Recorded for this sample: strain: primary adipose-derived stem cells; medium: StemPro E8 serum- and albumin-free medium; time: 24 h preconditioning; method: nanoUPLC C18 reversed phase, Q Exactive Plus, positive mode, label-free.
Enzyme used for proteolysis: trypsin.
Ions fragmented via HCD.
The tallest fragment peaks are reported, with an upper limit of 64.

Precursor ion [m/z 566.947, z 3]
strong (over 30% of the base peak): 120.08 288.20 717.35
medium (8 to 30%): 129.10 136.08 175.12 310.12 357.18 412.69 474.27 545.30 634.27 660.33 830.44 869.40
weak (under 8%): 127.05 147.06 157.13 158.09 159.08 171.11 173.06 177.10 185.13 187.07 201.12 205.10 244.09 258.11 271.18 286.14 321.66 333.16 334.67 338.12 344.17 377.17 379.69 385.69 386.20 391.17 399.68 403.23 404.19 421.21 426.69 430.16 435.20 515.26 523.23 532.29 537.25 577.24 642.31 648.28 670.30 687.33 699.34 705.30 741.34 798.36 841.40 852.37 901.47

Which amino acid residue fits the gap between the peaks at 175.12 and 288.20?
The distance between the peaks is 113.08, which fits the residue mass of leucine or isoleucine (L/I), 113.08.

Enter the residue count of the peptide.
15 amino acid residues.

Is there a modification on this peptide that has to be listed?
Yes, list carbamylation on the N-terminus.

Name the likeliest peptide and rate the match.
  (carb)-MYKGFQALGDAADIR: high

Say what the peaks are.
F immonium at 120.08 | Y immonium at 136.08 | a_1 at 147.06 | int. AL-CO at 157.13 | y_1-NH3 at 158.09 | int. DA-CO at 159.08 | int. LG at 171.11 | int. GD at 173.06 | y_1 at 175.12 | int. GF-CO at 177.10 | int. AL at 185.13 | int. DA at 187.07 | int. GF at 205.10 | int. GDA at 244.09 | int. DAA at 258.11 | y_2-NH3 at 271.18 | int. LGD at 286.14 | y_2 at 288.20 | a_2 at 310.12 | int. GFQ at 333.16 | b_2 at 338.12 | int. ALGD at 357.18 | b_6-NH3^2 at 391.17 | b_6^2 at 399.68 | y_3 at 403.23 | b_7-NH3^2 at 426.69 | b_7^2 at 435.20 | y_4 at 474.27 | b_4 at 523.23 | y_5 at 545.30 | a_5 at 642.31 | y_6 at 660.33 | b_5 at 670.30 | y_7-H2O at 699.34 | y_7 at 717.35 | b_6 at 798.36 | y_8 at 830.44 | a_7 at 841.40 | b_7-NH3 at 852.37 | b_7 at 869.40 | y_9 at 901.47

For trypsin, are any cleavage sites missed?
After K3; 1 in total.